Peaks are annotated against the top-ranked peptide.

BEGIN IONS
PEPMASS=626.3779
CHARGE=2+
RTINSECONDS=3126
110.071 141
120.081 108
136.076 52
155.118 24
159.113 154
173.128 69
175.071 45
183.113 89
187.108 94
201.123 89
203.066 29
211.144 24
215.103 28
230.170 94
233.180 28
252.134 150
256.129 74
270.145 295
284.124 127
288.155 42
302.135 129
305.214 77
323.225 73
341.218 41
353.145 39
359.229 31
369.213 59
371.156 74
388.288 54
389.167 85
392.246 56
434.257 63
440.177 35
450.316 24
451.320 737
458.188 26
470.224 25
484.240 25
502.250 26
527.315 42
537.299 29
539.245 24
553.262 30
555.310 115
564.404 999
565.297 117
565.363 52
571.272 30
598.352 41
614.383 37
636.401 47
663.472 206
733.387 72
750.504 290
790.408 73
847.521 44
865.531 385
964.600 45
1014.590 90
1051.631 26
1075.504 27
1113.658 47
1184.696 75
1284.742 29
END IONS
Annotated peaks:
| m/z | ion |
|---|---|
| 564.404 | y2 |
| 451.320 | y1 |
| 865.531 | y5 |
| 270.145 | b3-H2O |
| 750.504 | y4 |
| 663.472 | y3 |
| 159.113 | int(SV-CO) |
| 302.135 | int(SVD) |
| 284.124 | int(SVD-H2O) |
| 187.108 | int(SV) |
| 183.113 | b2-H2O |
| 201.123 | b2 |
| 389.167 | int(SSVD) |
| 305.214 | whole tag |
| 173.128 | a2 |
| 369.213 | b4-H2O |
| 964.600 | y6 |
| 175.071 | int(SS) |
| 847.521 | y5-H2O |
| 288.155 | b3 |
| 571.272 | b6-H2O |
| 203.066 | int(DS) |
| 215.103 | int(VD) |
| 1051.631 | y7 |
| 502.250 | b5 |
| 484.240 | b5-H2O |
Rank 1: LSSVDSVLK[+304.2071]
Reliability: 0.99
PTMs: a TMTpro tag on K9 | Formula: C49[13C]7H99N11[15N]2O18 | Share of listed intensity explained: 66% | Bond coverage: 7 of 8 | Protein match: Nck-associated protein 1 (Nckap1, P55161) | Protein positions: 897-905 | Species: Rattus norvegicus

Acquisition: organism=Rattus norvegicus. Experimental condition: material: hippocampus; time: young adult (8 weeks old at start); tmt mix: ethanol gavage and water gavage rats; fraction: 21. Enzyme used for proteolysis: trypsin. Spectra were acquired on Q Exactive HF.